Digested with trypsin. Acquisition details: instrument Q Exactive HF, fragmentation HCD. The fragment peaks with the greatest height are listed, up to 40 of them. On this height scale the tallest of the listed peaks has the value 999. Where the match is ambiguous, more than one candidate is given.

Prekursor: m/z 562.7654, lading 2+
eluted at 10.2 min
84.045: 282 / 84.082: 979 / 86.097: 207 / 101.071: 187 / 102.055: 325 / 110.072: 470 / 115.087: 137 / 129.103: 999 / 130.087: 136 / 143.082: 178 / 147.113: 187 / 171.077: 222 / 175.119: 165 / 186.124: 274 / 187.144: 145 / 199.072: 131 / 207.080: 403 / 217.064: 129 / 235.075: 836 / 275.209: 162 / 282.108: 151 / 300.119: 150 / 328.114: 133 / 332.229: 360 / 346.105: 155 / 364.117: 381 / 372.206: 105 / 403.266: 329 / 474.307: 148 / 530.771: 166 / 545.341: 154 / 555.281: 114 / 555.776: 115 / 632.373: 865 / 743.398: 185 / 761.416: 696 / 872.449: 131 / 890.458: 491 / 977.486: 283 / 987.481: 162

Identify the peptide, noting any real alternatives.
1. M(ox)SEESAAAGKK (firm)

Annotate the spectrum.
y1+ = 147.11 | y2+ = 275.21 | y3+ = 332.23 | y4+ = 403.27 | y5+ = 474.31 | y6+ = 545.34 | y7+ = 632.37 | y8+ = 761.42 | y9+ = 890.46 | y10+ = 977.49 | b2+ = 235.08 | b3+ = 364.12 | y1-H2O+ = 129.10 | y1-NH3+ = 130.09 | y8-H2O+ = 743.40 | y8-H2O++ = 372.21 | y9-H2O+ = 872.45 | b2-CH4SO+ = 171.08 | b2-H2O+ = 217.06 | b3-CH4SO+ = 300.12 | b3-H2O+ = 346.11 | a2+ = 207.08 | precursor-CH4SO++ = 530.77 | int. AA-CO = 115.09 | int. AA = 143.08 | int. GK = 186.12 | immonium E-H2O = 84.05 | immonium K-NH3 = 84.08 | immonium E = 102.06